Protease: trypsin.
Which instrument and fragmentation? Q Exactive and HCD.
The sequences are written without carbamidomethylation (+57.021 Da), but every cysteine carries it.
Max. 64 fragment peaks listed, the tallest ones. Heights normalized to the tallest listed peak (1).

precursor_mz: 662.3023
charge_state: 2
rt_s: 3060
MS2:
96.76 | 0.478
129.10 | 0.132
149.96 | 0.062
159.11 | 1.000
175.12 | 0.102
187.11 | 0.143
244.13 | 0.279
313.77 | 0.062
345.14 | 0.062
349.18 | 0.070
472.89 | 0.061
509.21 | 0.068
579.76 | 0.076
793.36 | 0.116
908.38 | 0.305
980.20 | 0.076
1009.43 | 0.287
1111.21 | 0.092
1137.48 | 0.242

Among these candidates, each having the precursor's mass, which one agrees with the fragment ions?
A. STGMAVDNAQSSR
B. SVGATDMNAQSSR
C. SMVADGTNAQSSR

B.

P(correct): 99%
Fragment matches: 159.11 [a2] | 175.12 [y1] | 187.11 [b2] | 244.13 [b3] | 345.14 [GATD internal] | 349.18 [y3] | 793.36 [y7] | 908.38 [y8] | 1009.43 [y9] | 1137.48 [y11]